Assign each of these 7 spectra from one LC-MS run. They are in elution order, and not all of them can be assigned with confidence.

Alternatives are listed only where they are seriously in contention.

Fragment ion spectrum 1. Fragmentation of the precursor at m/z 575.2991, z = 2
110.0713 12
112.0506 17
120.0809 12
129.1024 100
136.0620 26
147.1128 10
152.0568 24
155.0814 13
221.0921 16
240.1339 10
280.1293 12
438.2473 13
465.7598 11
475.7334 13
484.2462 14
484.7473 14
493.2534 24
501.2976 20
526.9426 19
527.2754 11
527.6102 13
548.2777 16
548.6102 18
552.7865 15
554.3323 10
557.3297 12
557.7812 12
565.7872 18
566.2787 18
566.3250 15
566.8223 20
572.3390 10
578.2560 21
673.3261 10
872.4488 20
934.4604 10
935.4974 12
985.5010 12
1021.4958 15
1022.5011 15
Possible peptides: {"KSLKDPSNNF": 0.90}
Bonds covered: 4 of 9
Organism: Homo sapiens
Annotated peaks: y5 = 578.2560, y9+i = 1022.5011, y9 = 1021.4958, b9-17^2+i = 484.7473, b9-17^2 = 484.2462, immonium F = 120.0809, y2 = 280.1293, b5 = 572.3390, y8 = 934.4604, b5-18 = 554.3323

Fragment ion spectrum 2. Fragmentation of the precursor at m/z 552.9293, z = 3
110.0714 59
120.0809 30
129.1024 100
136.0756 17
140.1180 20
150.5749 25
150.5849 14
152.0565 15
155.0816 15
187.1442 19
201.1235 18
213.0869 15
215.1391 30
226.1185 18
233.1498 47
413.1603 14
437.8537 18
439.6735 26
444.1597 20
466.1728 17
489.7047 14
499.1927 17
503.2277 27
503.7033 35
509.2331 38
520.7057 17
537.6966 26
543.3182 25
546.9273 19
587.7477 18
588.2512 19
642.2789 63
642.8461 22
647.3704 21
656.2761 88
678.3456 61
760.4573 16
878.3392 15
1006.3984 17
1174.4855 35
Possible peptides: {"SGTNHEHDQPAHLTL": 0.90}
Bonds covered: 5 of 14
Organism: Homo sapiens
Annotated peaks: b12^2 = 656.2761, immonium H = 110.0714, y2 = 233.1498, b11 = 1174.4855, b9^2 = 503.7033, y2-18 = 215.1391, b8^2 = 439.6735, parent-18^3 = 546.9273, b11^2+i = 588.2512, b11^2 = 587.7477, b9 = 1006.3984, b8 = 878.3392

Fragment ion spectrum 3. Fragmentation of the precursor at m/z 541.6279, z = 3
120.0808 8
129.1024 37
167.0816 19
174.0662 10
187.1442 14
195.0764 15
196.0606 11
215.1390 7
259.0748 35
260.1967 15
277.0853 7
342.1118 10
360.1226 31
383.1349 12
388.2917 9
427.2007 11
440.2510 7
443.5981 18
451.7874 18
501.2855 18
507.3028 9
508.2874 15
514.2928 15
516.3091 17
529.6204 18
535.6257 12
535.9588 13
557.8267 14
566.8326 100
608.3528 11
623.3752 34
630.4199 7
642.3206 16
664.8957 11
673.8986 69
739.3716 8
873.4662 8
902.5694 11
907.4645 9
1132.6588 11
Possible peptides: {"EM[Oxidation]TLTEGSKLEKKL": 0.99}
Bonds covered: 8 of 13
Organism: Homo sapiens
Annotated peaks: y10^2 = 566.8326, y12^2 = 673.8986, b2-18 = 259.0748, y11^2 = 623.3752, b3-18 = 360.1226, y8^2 = 451.7874, y9^2 = 516.3091, y2 = 260.1967, int. TL-28 = 187.1442, y10-18^2 = 557.8267, parent-18^3+i = 535.9588, parent-18^3 = 535.6257, y12-18^2 = 664.8957, y10 = 1132.6588, y8 = 902.5694, y9-18^2 = 507.3028, y3 = 388.2917, b2 = 277.0853, y5 = 630.4199, int. TL = 215.1390
Likely interfering peptide: RLQEDPPAGV [z=2] - y5 = 440.2510, b5 = 642.3206, b6 = 739.3716, b8 = 907.4645

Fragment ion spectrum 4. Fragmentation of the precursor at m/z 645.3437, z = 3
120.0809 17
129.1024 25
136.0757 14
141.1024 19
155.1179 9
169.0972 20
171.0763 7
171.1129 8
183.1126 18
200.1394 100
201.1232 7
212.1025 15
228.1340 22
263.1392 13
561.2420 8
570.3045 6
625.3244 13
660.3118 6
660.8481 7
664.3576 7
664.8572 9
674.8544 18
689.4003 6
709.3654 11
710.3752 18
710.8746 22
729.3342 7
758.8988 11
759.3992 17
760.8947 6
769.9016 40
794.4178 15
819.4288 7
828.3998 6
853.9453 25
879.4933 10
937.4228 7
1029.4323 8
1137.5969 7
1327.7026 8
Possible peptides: {"NLPAPNPDHVGGYKLAVAT": 0.60}
Annotated peaks: a2 = 200.1394, y15^2 = 769.9016, y17^2 = 853.9453, b2 = 228.1340, immonium Y = 136.0757, y9 = 879.4933, y13^2+i = 664.8572, y13 = 1327.7026, int. PNPDH = 561.2420, y13^2 = 664.3576, y15-18^2 = 760.8947, int. PNPDHV = 660.3118

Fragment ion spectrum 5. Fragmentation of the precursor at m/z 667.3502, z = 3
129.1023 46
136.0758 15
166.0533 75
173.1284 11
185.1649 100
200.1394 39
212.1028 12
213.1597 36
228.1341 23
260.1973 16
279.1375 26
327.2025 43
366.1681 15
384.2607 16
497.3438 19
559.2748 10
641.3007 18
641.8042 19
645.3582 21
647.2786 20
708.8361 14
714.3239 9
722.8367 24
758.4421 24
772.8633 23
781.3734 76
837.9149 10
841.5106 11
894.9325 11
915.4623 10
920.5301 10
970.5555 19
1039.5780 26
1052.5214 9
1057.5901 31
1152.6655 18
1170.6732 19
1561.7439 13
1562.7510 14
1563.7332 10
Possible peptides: {"SLKDDPSQSANVLGEAQKL": 0.60}
Annotated peaks: y7 = 758.4421, y6 = 645.3582, y2 = 260.1973, a2 = 173.1284, b5 = 559.2748

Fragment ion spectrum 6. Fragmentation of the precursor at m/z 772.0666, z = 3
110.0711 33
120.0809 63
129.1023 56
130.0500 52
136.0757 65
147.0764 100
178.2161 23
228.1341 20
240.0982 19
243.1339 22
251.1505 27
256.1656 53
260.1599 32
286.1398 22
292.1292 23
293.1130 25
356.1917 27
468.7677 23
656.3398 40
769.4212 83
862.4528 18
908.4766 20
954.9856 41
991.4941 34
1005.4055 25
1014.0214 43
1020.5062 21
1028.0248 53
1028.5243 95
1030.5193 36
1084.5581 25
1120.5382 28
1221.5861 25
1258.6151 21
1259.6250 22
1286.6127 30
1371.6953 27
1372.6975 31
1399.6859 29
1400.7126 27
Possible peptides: {"YEILHLPNLTEEQRNGFIQ": 0.99}
Bonds covered: 9 of 18
Organism: Staphylococcus aureus
Annotated peaks: y1 = 147.0764, b17^2+i = 1028.5243, b6 = 769.4212, immonium Y = 136.0757, immonium F = 120.0809, b17^2 = 1028.0248, y1-17 = 130.0500, b5 = 656.3398, y8 = 991.4941, immonium H = 110.0711, y2 = 260.1599, y9 = 1120.5382, int. LH = 251.1505, b18^2 = 1084.5581, y10 = 1221.5861, b2 = 293.1130, y2-17 = 243.1339, int. NL = 228.1341, y7 = 862.4528

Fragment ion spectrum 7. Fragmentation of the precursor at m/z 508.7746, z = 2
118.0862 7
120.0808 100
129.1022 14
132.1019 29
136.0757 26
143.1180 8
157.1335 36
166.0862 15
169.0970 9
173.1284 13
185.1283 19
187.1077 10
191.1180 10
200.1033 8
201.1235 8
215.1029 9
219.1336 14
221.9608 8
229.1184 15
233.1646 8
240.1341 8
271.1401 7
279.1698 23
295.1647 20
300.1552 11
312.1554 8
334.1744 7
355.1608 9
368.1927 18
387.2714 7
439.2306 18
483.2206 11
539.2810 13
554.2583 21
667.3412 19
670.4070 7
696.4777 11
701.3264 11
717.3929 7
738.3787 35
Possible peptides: {"ALDPAAQAFL": 0.99}
Bonds covered: 6 of 9
Organism: Homo sapiens
Annotated peaks: immonium F = 120.0808, a2 = 157.1335, b8 = 738.3787, y1 = 132.1019, y2 = 279.1698, b7 = 667.3412, b2 = 185.1283, int. PAAQA = 439.2306, int. PAAQ = 368.1927, int. LD = 229.1184, b6 = 539.2810, b3 = 300.1552, int. DPAA = 355.1608, int. PA = 169.0970, int. LD-28 = 201.1235, int. AQ = 200.1033, int. PAA = 240.1341, y7 = 717.3929, int. AAQ = 271.1401

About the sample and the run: This sample is of Homo sapiens origin. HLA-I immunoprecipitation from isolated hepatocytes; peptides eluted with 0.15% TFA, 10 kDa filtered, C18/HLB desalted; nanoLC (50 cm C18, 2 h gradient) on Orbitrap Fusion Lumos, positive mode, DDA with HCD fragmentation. The peptides were analyzed without enzymatic digestion. Mass spectrometer: Orbitrap Fusion Lumos. Fragmentation method: HCD.